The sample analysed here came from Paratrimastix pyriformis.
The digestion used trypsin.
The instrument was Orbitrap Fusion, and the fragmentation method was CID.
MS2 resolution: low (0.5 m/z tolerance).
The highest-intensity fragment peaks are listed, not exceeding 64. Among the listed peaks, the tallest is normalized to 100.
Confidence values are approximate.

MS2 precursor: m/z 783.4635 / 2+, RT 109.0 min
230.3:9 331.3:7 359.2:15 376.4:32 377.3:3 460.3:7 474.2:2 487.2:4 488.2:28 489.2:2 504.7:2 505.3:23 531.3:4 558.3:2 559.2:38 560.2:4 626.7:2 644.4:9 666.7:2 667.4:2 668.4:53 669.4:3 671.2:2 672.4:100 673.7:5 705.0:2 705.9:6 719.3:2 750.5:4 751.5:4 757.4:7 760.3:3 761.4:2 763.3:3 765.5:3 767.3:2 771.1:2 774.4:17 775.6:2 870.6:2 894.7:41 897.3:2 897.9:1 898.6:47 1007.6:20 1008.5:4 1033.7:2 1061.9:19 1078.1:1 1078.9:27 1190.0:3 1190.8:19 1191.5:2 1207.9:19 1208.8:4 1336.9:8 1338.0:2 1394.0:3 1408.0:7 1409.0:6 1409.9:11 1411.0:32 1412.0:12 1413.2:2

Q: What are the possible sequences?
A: (tmt)-EEALILYEK(tmt)
Match probability: 99%

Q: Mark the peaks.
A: a1 = 331.3 | b1 = 359.2 | y1 = 376.4 | y1 13C = 377.3 | a2 = 460.3 | b2 = 488.2 | b2 13C = 489.2 | y2 = 505.3 | a3 = 531.3 | b3 = 559.2 | b3 13C = 560.2 | a4 = 644.4 | y3 = 668.4 | y3 13C = 669.4 | b4 = 672.4 | a5 = 757.4 | prec-H2O++ = 774.4 | y5 = 894.7 | b6 = 898.6 | y6 = 1007.6 | y6 13C = 1008.5 | b7 or y7-NH3 = 1061.9 | y7 = 1078.9 | b8 = 1190.8 | y8 = 1207.9 | y8 13C = 1208.8

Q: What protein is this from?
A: non-specific serine/threonine protein kinase (PAPYR_1119, A0ABQ8UTM3), residues 1063 to 1071.

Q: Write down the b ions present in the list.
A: b1, b2, b3, b4, b6 and b8.